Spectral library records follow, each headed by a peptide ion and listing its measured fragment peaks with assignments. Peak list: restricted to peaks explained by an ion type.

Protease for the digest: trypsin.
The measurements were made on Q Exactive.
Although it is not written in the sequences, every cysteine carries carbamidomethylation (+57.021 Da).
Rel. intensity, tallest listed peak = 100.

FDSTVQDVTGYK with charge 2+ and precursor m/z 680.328
1212.579/4 (y11)
1097.541/5 (y10)
909.464/10 (y8)
810.394/16 (y7)
793.367/5 (y7-NH3)
682.338/7 (y6)
567.314/11 (y5)
468.248/20 (y4)
433.170/3 (b4-H2O)
367.198/12 (y3)
343.160/10 (int(VQD))
332.126/4 (b3-H2O)
263.102/25 (b2)
244.093/7 (int(QD))
235.107/20 (a2)
228.135/2 (int(VQ))
159.078/3 (int(TG))
147.112/16 (y1)
136.076/41 (imm Y)
130.086/12 (y1-NH3)
129.102/26 (y1-H2O)
120.081/100 (imm F)
101.071/2 (imm Q)
Match confidence: almost certain, 99%

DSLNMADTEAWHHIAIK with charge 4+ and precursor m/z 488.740
975.552/43 (y8)
718.441/36 (y6)
696.356/9 (y12²⁺)
581.375/34 (y5)
561.232/18 (b5)
543.798/9 (y9-H2O²⁺)
461.205/11 (int(WHH))
459.246/8 (int(HHIA))
444.316/10 (y4)
435.271/6 (int(HIAI))
430.191/27 (b4)
388.208/5 (int(HHI))
359.722/9 (y6²⁺)
331.233/28 (y3)
322.187/12 (int(HIA))
316.150/5 (b3)
302.134/6 (int(TEA))
298.140/43 (b3-H2O)
260.197/37 (y2)
203.067/24 (b2)
185.056/6 (b2-H2O)
175.072/59 (a2)
147.113/93 (y1)
130.087/64 (y1-NH3)
129.102/68 (y1-H2O)
110.072/100 (imm H)
104.054/71 (imm M)
102.055/39 (imm E)
Match confidence: almost certain, 99%

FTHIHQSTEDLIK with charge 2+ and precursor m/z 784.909
1568.807/7 (precursor)
1320.696/4 (y11)
1309.619/9 (b11)
1196.530/100 (b10)
1183.639/2 (y10)
1179.514/2 (b10-NH3)
1178.526/13 (b10-H2O)
1081.514/7 (b9)
1070.546/40 (y9)
1063.490/4 (b9-H2O)
933.490/8 (y8)
915.474/2 (y8-H2O)
851.412/6 (b7)
805.431/15 (y7)
764.389/9 (b6)
718.393/4 (y6)
636.328/13 (b5)
618.319/2 (b5-H2O)
608.331/10 (a5)
499.270/16 (b4)
488.308/4 (y4)
471.270/8 (a4)
433.158/5 (int(STED))
417.203/2 (b7-H2O²⁺)
386.182/73 (b3)
379.210/5 (int(IHQ))
373.282/8 (y3)
368.173/36 (b3-H2O)
353.156/2 (int(HQS))
352.199/3 (int(THI))
346.125/8 (int(TED))
266.125/16 (int(HQ))
260.197/21 (y2)
251.151/18 (int(HI))
245.077/2 (int(ED))
242.186/2 (y2-H2O)
239.114/7 (int(TH))
229.119/3 (int(DL))
223.156/25 (int(HI-CO))
221.129/9 (a2)
221.104/2 (int(TH-H2O))
216.099/2 (int(QS))
201.123/3 (int(DL-CO))
189.088/2 (int(ST))
147.113/54 (y1)
130.087/39 (y1-NH3)
129.103/29 (y1-H2O)
120.081/14 (imm F)
110.072/93 (imm H)
102.055/2 (imm E)
101.071/2 (imm Q)
Match confidence: almost certain, 99%

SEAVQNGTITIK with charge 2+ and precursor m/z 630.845
1044.610/3 (y10)
973.577/2 (y9)
874.503/13 (y8)
857.481/14 (y8-NH3)
856.490/3 (y8-H2O)
746.445/11 (y7)
729.417/2 (y7-NH3)
474.329/6 (y4)
428.749/2 (y8-H2O²⁺)
401.178/1 (int(QNGT))
387.189/2 (b4)
373.208/1 (int(GTIT))
361.244/15 (y3)
359.191/2 (a4)
288.120/56 (b3)
273.120/7 (int(NGT))
270.109/4 (b3-H2O)
260.198/6 (y2)
255.109/4 (int(NGT-H2O))
228.134/6 (int(VQ))
217.082/100 (b2)
215.139/5 (int(TI))
201.087/4 (int(EA))
199.071/2 (b2-H2O)
197.129/1 (int(TI-H2O))
189.087/45 (a2)
187.144/7 (int(TI-CO))
171.112/6 (int(AV))
159.076/1 (int(GT))
147.113/15 (y1)
143.118/22 (int(AV-CO))
130.087/10 (y1-NH3)
129.103/12 (y1-H2O)
102.055/6 (imm E)
101.071/6 (imm Q)
Match confidence: almost certain, 99%